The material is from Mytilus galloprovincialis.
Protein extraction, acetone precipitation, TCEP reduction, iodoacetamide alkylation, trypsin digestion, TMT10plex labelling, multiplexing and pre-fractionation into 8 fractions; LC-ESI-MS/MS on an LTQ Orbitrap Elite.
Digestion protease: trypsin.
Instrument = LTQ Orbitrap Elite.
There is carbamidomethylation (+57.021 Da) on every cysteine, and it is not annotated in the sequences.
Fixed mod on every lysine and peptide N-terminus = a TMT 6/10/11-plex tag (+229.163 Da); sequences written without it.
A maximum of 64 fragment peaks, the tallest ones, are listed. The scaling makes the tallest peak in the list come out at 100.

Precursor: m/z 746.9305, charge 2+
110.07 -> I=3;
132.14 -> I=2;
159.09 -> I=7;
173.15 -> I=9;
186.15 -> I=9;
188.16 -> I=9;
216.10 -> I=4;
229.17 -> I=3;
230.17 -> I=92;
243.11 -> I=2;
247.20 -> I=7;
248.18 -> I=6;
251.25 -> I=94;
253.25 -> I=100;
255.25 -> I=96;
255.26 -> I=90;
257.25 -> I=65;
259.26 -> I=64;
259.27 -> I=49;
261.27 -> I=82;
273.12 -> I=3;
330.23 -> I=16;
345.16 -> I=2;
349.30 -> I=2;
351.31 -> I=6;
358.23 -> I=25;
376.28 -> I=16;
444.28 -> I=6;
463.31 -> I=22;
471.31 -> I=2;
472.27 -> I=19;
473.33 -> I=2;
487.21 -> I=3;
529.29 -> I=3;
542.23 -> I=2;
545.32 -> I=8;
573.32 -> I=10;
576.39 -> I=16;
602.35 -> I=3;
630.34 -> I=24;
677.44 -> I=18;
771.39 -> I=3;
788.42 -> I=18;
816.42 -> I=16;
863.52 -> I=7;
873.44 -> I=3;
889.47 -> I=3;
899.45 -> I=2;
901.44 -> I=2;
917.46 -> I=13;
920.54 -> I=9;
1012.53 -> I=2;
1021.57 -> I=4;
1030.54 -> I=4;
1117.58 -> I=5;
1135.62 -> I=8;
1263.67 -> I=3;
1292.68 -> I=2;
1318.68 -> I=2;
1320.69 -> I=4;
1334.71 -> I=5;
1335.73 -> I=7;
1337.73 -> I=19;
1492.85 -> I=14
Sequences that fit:
- QNTGWTLSK: very strong
Mods: only the fixed ones | Calculated monoisotopic mass: 1491.8451 Da | Error: +0.9 ppm | Matched intensity: 33% | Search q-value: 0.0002 | Measured neutral mass: 1491.846 Da | Order not shown by the fragments: none
Peak assignments:
- imm(W), 159.09
- tag ion, 230.17
- internal-NTG, 273.12
- a1, 330.23
- internal-TGW, 345.16
- b1, 358.23
- y1, 376.28
- a2, 444.28
- y2, 463.31
- b2, 472.27
- a3, 545.32
- b3, 573.32
- y3, 576.39
- a4, 602.35
- b4, 630.34
- y4, 677.44
- a5, 788.42
- b5, 816.42
- y5, 863.52
- a6, 889.47
- b6-H2O, 899.45
- b6, 917.46
- y6, 920.54
- b7, 1030.54
- b8, 1117.58
- y8, 1135.62
- prec, 1492.85